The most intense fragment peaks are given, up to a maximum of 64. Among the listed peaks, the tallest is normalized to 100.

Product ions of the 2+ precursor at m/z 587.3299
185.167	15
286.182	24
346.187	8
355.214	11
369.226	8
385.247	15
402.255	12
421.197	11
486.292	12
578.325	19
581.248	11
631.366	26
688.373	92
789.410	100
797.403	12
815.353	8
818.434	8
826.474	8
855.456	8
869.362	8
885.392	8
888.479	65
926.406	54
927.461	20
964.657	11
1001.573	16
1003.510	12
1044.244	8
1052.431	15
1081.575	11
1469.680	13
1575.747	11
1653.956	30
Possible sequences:
- TAIVTGGATGLGR, high, 99%
Modifications: none; Elemental formula: C49H88N16O17; Precursor mass error: -5.2 ppm; Cleavages seen: 6 of 12; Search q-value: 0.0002; Measured neutral mass: 1172.645 Da; Order taken from the database: T1-A2, G7-T9, G10-R13
Peak annotations: 286.182 = b3; 385.247 = b4; 402.255 = y4; 486.292 = b5; 578.325 = precursor-18^2; 631.366 = y7; 688.373 = y8; 789.410 = y9; 888.479 = y10; 1001.573 = y11

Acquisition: Origin (species): Klebsiella pneumoniae subsp. pneumoniae KP5-1. The proteins were cleaved with trypsin. Recorded on TripleTOF 5600.